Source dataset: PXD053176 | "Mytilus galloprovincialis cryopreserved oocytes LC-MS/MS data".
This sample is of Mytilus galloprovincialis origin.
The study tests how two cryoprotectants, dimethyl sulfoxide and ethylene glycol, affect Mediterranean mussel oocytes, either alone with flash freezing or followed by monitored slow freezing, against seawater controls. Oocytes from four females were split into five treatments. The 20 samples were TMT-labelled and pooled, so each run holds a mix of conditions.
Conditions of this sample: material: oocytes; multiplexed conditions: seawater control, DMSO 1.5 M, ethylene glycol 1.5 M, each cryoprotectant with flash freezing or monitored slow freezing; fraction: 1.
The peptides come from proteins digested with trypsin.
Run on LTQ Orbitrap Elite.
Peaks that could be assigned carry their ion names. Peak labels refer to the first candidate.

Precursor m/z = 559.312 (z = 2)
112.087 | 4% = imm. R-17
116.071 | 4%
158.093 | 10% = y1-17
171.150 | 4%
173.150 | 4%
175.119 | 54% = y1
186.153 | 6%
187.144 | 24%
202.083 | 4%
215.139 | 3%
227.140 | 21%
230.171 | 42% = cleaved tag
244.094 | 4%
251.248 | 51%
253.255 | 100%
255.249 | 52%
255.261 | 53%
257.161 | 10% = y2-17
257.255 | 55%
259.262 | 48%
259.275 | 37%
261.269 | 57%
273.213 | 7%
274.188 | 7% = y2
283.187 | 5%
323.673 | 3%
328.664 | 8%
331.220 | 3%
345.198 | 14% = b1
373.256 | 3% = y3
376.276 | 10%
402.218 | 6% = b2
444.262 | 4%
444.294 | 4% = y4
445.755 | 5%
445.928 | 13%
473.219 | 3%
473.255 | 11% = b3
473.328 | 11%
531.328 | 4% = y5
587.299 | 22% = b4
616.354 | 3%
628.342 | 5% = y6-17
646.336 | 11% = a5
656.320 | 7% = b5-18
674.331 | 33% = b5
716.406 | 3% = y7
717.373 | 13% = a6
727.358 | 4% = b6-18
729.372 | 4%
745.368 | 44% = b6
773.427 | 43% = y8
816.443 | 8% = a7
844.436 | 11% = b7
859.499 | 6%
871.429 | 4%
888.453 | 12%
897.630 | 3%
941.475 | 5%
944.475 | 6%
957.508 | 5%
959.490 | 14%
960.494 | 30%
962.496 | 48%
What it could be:
#1 [TMT6plex]-N[Deamidated]GANSAVVR: 0.99
Modifications: a TMT 6/10/11-plex tag on the N-terminus and deamidation on N1; Formula: C43[13C]4H81N14[15N]O16; Calculated mass: 1116.6090 Da; Matched intensity: 34%; Protein: Importin N-terminal domain-containing protein (MGAL_10B008018, A0A8B6EVV6); Organism: Mytilus galloprovincialis; Observed mass: 1116.609 Da; Order not fixed by the main ion series: none